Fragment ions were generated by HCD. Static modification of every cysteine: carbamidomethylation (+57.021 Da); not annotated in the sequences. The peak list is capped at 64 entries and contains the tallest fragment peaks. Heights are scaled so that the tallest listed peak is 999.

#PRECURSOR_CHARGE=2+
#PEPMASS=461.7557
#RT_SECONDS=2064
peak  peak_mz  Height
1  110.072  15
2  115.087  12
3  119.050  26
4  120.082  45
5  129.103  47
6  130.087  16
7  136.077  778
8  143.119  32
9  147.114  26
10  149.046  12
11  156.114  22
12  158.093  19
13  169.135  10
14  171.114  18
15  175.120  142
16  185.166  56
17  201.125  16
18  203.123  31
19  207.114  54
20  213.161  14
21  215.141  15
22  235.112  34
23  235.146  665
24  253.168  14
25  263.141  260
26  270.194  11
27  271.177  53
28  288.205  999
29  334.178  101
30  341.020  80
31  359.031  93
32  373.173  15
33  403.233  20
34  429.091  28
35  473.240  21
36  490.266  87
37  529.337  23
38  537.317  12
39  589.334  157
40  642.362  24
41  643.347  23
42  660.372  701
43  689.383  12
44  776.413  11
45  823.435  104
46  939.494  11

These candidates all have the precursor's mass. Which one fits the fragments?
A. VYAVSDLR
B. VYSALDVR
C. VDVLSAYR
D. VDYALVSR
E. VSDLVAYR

Candidate A, VYAVSDLR.

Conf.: 99%
Fragment ions: y2 = 288.205, Y immonium = 136.077, y6 = 660.372, a2 = 235.146, b2 = 263.141, y5 = 589.334, y1 = 175.120, y7 = 823.435, b3 = 334.178, y4 = 490.266, y2-17 = 271.177, internal-AV-28 = 143.119, y6-18 = 642.362, y6-17 = 643.347, y4-17 = 473.240, y3 = 403.233, y1-17 = 158.093, internal-AV = 171.114, internal-AVSD = 373.173, y2-18 = 270.194